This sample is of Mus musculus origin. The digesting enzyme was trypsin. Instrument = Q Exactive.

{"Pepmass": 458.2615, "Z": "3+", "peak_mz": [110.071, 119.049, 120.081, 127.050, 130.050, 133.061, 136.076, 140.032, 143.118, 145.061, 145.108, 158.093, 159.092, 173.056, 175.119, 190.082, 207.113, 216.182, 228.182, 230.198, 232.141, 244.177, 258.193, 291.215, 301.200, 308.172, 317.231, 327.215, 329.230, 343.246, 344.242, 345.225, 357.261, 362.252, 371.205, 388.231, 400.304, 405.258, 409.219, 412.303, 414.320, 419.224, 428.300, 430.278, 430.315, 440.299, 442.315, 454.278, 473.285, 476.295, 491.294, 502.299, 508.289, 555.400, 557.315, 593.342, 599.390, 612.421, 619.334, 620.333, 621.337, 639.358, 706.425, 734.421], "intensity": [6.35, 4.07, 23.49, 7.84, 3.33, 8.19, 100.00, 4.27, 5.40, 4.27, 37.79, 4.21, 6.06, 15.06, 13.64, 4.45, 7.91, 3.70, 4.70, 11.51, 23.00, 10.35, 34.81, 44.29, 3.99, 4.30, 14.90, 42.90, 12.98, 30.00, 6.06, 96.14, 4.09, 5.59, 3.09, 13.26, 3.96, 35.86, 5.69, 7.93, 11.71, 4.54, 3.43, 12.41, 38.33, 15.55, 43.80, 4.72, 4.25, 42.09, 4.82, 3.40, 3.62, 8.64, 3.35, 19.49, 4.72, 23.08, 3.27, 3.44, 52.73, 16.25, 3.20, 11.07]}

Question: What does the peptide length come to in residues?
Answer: Its length is 9 residues.

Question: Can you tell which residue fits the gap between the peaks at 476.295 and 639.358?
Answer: Difference 163.063, in line with tyrosine (Y) (residue mass 163.063).

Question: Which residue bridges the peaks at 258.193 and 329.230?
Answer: The residue mass of alanine (A) is 71.037, which matches the gap of 71.037.

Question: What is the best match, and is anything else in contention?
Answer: [iTRAQ4plex]-LAEYLYANK[iTRAQ4plex]
Confidence in the match: secure

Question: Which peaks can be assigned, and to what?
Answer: 136.076 (Imm-Y) | 621.337 (b4) | 291.215 (y1) | 476.295 (y3) | 145.108 (intact tag) | 405.258 (y2) | 258.193 (b1) | 593.342 (a4) | 639.358 (y4) | 388.231 (y2-NH3) | 329.230 (b2) | 430.278 (a3) | 230.198 (a1) | 734.421 (b5) | 706.425 (a5)

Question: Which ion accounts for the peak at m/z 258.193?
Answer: Ion b1 is the peak at m/z 258.193: the first residue (L), charge 1+.

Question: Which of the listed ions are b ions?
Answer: b1, b2, b4 and b5.

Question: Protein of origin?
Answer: NAD-dependent malic enzyme, mitochondrial (Me2, Q99KE1), residues 530 to 538.

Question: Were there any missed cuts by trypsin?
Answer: No missed cleavages.